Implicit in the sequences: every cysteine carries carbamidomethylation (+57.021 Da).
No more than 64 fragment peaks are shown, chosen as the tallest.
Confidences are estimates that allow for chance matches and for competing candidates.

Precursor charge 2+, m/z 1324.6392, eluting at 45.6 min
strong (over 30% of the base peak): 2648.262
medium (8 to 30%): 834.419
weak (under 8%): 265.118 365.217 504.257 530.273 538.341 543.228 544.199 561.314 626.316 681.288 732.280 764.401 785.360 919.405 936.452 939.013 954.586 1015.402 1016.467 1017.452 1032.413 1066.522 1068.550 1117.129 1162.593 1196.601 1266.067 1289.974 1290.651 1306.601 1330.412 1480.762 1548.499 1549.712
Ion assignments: y3 +FAK 365.22, y7 834.42, y10 +VTQ 1162.59, y11 +Q 1290.65, b2 +YT 265.12, b9-H2O 936.45, p 2648.26
Best candidate: YTSYPTAVAFDAAQVTQAPDWFAK
Reliability: 0.60
Lower-ranked matches: nothing close
Observed mass: 2647.264 Da

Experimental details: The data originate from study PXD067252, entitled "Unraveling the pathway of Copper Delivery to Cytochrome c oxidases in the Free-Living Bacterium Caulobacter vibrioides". Organism: Caulobacter vibrioides NA1000. Protein digestion was performed with trypsin. The instrument used was timsTOF Pro.